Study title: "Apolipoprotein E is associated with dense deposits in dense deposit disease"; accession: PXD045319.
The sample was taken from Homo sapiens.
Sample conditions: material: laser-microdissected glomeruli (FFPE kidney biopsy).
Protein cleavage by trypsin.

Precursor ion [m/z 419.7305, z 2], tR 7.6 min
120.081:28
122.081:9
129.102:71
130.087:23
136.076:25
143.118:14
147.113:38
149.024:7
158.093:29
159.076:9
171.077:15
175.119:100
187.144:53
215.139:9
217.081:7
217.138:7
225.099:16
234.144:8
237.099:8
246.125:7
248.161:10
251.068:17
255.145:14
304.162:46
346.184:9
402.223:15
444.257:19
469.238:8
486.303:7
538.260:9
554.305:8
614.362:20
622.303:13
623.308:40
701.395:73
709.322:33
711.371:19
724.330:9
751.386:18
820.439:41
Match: HSQTLPR (good)
Modifications: none
Intensity explained: 28%
Cleavages seen: 4 of 6
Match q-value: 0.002
Protein: Dendrin (DDN, O94850)
Species: Homo sapiens
Explained peaks:
120.081:28 <?>
122.081:9 <?>
129.102:71 <?>
130.087:23 <?>
136.076:25 <?>
143.118:14 <?>
147.113:38 <?>
149.024:7 <?>
158.093:29 <y1-NH3>
159.076:9 <?>
171.077:15 <?>
175.119:100 <y1>
187.144:53 <?>
215.139:9 <?>
217.081:7 <?>
217.138:7 <?>
225.099:16 <b2>
234.144:8 <?>
237.099:8 <?>
246.125:7 <?>
248.161:10 <?>
251.068:17 <?>
255.145:14 <y2-NH3>
304.162:46 <?>
346.184:9 <?>
402.223:15 <?>
444.257:19 <?>
469.238:8 <?>
486.303:7 <y4>
538.260:9 <?>
554.305:8 <?>
614.362:20 <y5>
622.303:13 <?>
623.308:40 <?>
701.395:73 <y6>
709.322:33 <?>
711.371:19 <?>
724.330:9 <?>
751.386:18 <?>
820.439:41 <?>